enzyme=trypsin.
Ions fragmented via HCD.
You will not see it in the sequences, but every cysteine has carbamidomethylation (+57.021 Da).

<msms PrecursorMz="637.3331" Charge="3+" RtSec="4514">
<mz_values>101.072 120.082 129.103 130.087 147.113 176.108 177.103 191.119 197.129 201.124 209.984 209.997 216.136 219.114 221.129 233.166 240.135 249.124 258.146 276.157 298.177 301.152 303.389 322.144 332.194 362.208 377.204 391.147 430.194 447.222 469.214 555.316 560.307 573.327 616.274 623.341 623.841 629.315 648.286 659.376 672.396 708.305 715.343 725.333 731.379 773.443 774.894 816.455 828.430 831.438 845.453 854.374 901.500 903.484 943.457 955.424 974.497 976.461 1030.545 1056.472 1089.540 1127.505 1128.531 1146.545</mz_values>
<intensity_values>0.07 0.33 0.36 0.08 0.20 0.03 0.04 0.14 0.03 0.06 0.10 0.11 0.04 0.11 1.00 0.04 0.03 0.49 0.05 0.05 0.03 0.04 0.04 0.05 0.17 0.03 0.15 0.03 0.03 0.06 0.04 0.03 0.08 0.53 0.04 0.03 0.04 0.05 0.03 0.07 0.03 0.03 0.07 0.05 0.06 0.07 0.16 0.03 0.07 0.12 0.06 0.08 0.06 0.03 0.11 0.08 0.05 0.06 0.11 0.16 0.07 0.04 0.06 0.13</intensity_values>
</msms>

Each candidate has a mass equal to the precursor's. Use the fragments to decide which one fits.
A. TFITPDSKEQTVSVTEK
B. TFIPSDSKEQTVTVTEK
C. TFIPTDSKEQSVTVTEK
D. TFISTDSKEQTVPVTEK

Answer: D (TFISTDSKEQTVPVTEK).

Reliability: 0.99
Peaks accounted for: 221.129 a2, 573.327 y5, 249.124 b2, 129.103 y1-H2O, 120.082 imm. F, 147.113 y1, 774.894 y14 2+, 377.204 y3, 831.438 y15 2+, 1030.545 y9, 130.087 y1-NH3, 773.443 y7, 101.072 imm. Q, 731.379 y13 2+, 201.124 internal-IS, 901.500 y8, 258.146 y2-H2O, 276.157 y2, 216.136 internal-SK, 623.841 y11 2+ M+1, 623.341 y11 2+, 555.316 y5-H2O, 298.177 internal-TVP, 362.208 b3, 391.147 internal-STDS, 672.396 y6, 197.129 internal-VP